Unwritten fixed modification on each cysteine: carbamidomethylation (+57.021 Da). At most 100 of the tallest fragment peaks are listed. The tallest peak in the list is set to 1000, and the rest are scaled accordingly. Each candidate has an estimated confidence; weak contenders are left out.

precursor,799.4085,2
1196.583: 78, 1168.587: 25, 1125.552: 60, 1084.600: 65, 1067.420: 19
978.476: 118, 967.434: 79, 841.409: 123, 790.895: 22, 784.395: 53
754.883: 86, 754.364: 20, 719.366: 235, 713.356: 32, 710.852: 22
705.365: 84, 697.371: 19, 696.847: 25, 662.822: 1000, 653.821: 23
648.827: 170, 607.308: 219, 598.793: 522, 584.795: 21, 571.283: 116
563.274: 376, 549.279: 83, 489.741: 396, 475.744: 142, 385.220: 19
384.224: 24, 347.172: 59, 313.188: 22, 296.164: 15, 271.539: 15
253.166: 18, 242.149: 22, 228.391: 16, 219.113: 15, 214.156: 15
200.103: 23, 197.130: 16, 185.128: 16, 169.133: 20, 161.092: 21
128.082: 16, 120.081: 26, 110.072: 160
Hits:
1. LRDADAAAGHFAQIAA (prob. 99%)
Precursor error: +1.0 ppm
Share of listed intensity explained: 83%
Protein match: Soluble lytic murein transglycosylase SdpA (sdpA, A0A0H3C7P1)
Residues: 353-368
Taxon: Caulobacter vibrioides
Precursor neutral mass: 1596.802 Da
Residues whose order the peaks leave open: L1-D3, A4-D5
Peaks accounted for:
ion	m/z
immonium H	110.07
immonium F	120.08
y2	161.09
int. IA	185.13
int. AQ	200.10
int. QI-CO	214.16
int. FA	219.11
int. QI	242.15
b2-NH3	253.17
int. AQI	313.19
int. FAQ	347.17
y4-H2O	384.22
b3	385.22
b10++	489.74
b11++	563.27
b5	571.28
b12++	598.79
y13++	607.31
b13-H2O++	653.82
b13++	662.82
b14-NH3++	710.85
b7	713.36
b14++	719.37
b15++	754.88
b8	784.40
parent-NH3++	790.90
b9	841.41
b10	978.48
b11	1125.55
a12	1168.59
b12	1196.58

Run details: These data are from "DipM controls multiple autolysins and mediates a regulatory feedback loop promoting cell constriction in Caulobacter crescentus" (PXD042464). Organism(s): Caulobacter vibrioides. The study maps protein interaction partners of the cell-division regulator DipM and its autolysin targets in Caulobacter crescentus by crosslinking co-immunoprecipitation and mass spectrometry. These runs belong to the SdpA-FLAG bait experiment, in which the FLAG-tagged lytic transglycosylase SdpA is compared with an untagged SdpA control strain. The proteins were cleaved with trypsin. Data were collected with HCD fragmentation on Q Exactive Plus.